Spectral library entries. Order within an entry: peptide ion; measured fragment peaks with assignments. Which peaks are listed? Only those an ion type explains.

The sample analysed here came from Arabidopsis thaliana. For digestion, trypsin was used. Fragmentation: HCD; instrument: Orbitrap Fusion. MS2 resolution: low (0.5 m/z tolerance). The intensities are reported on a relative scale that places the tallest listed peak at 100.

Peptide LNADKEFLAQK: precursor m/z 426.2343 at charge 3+
346.2; 100% y3
258.1; 89% y2-NH3
606.4; 50% y5
735.4; 45% y6
459.4; 37% y4
228.1; 36% b2
275.1; 34% y2
582.4; 32% y10(2+)
432.7; 27% y7(2+)
Confidence: 99%